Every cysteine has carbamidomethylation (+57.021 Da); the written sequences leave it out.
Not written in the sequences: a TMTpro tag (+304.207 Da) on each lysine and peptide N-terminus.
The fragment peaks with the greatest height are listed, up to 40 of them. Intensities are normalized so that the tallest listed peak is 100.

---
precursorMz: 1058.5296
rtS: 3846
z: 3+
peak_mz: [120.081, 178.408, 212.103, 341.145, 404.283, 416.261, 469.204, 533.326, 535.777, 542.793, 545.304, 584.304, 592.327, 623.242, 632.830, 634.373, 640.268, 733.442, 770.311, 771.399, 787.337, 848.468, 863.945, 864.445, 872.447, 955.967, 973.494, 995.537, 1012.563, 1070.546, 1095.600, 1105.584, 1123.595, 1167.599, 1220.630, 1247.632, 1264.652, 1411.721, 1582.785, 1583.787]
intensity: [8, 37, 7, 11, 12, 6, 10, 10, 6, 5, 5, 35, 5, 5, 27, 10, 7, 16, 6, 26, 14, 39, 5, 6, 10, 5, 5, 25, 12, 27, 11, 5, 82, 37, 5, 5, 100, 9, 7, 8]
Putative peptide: VETVDFQPNEQGNFPPPTTPEELGAR
Posterior probability: 0.99
Next best: none found
Modified residues: only the fixed ones; Chemical formula: C134[13C]7H214N34[15N]2O47; Calculated mass: 3172.5638 Da; Mass error: +1.0 ppm; Matched intensity: 85%; Cleavages seen: 17 of 25; Protein: Splicing factor 3A subunit 1 (SF3A1, Q15459); Residues: 282-307; Protein's organism: Homo sapiens; Neutral mass: 3172.567 Da; Specificity: one end was not made by the enzyme; Order not fixed by the main ion series: P8-Q11, G12-N13, P20-E21, L23-R26
Fragment assignments: y(4) 416.261 | y(5) 545.304 | y(7) 771.399 | y(8) 872.447 | y(9) 973.494 | y(10) 1070.546 | y(10)(2+) 535.777 | y(11) 1167.599 | y(11)(2+) 584.304 | y(12) 1264.652 | y(12)(2+) 632.830 | y(13) 1411.721 | y(15) 1582.785 | b(1) 404.283 | b(2) 533.326 | b(3) 634.373 | b(4) 733.442 | b(5) 848.468 | b(6) 995.537 | b(7) 1123.595 | y(12)-NH3 1247.632 | b(7)-H2O 1105.584 | a(7) 1095.600 | PN internal 212.103 | PNE internal 341.145 | QPNE internal 469.204 | PNEQGN internal 640.268 | immonium F 120.081 | y(15) iso1 1583.787

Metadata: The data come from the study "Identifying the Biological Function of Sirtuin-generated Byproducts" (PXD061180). This sample is of Homo sapiens origin. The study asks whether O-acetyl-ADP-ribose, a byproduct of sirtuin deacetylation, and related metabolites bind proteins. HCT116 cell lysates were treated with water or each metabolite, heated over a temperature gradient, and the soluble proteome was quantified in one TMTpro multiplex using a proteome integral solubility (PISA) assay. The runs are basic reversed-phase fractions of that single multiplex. Experimental condition: strain: HCT116; material: cell lysate; extract: soluble fraction after 48-58 °C heat gradient; multiplexed treatments: water control, O-acetyl-ADP-ribose, ADP-ribose, nicotinamide, NAD, AMP (1 mM each). The peptides result from digestion with trypsin. Instrument used: Orbitrap Fusion Lumos. Fragmentation used: HCD.